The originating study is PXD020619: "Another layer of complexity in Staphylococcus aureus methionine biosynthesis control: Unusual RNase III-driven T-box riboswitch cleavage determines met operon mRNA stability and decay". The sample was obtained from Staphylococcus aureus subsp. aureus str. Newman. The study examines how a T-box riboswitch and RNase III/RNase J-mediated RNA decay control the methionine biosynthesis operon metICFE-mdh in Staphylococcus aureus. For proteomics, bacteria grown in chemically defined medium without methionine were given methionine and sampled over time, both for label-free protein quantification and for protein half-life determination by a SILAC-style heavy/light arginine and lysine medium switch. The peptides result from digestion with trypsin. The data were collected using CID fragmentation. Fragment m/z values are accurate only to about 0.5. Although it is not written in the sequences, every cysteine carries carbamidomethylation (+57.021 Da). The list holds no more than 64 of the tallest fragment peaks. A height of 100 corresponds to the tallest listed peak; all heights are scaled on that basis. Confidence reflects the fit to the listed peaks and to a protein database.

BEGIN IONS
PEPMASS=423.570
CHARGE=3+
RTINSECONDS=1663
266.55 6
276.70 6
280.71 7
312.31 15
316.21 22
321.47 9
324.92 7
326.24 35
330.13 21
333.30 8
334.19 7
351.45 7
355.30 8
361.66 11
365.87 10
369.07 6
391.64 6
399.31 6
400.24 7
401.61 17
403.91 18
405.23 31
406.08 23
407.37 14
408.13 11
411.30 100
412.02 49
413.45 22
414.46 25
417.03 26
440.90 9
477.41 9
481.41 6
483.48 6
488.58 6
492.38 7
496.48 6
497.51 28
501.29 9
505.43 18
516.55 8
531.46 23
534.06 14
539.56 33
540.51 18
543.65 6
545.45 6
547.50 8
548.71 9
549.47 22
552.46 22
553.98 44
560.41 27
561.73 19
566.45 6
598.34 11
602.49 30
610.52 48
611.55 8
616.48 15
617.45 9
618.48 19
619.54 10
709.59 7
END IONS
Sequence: GNKDHVASSLIK (confidence 98%)
Matched intensity: 17% | Protein match: 5-methyltetrahydropteroyltriglutamate--homocysteine methyltransferase (metE, A0ABD6JFK6) | Protein's organism: Staphylococcus aureus | Order not shown by the fragments: G1-N2, K3-V6, S9-L10
Assignments:
547.50 y5
618.48 y6
549.47 y10^2
326.24 b6^2
361.66 b7^2
405.23 b8^2
505.43 b10^2
561.73 b11^2
355.30 y3-H2O
619.54 y6 isotope